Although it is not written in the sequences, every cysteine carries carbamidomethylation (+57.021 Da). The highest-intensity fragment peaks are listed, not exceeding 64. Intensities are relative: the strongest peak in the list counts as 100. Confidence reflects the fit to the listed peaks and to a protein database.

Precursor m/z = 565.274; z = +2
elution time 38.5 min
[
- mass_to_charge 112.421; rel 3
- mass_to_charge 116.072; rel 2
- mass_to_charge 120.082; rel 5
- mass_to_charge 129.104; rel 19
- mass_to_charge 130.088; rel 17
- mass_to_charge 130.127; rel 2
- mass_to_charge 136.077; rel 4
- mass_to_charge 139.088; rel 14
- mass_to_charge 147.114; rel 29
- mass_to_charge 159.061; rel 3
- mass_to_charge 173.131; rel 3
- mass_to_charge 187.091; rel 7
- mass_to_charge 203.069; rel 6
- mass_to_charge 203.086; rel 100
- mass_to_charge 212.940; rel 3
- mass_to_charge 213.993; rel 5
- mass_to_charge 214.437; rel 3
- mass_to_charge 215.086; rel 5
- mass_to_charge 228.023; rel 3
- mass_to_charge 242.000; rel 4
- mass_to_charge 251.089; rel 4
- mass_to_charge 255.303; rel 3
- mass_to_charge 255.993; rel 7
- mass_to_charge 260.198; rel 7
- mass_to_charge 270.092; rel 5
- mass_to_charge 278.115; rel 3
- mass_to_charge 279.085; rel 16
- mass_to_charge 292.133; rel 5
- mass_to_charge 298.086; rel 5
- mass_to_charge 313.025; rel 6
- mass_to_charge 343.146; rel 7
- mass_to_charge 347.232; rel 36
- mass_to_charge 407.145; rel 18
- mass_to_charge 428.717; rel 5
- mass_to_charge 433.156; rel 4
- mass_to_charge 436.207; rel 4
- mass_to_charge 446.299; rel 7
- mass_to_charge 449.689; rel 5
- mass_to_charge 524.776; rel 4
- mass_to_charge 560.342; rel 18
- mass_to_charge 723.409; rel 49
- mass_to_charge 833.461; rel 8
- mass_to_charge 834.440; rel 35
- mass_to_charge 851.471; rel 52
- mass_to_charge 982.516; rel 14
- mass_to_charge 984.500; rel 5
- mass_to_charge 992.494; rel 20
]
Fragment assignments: 129.10 y1-H2O; 130.09 y1-NH3; 136.08 imm(Y); 147.11 y1; 215.09 b2-CH4SO; 251.09 a2; 260.20 y2; 278.12 YN internal; 279.09 b2; 292.13 QY internal; 343.15 b3-CH4SO; 347.23 y3; 407.15 b3; 446.30 y4; 560.34 y5; 723.41 y6; 833.46 y7-H2O; 834.44 y7-NH3; 851.47 y7; 982.52 y8
Ranked matches:
- M(ox)MQYNVSIK | probable
- MM(ox)QYNVSIK | unlikely
Positional isomers that this scan does not fully resolve.
PTMs: oxidation on M1
Formula: C48H80N12O15S2
Order not fixed by the main ion series: none

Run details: Source species: Homo sapiens. Digestion enzyme: trypsin. The method of fragmentation was HCD.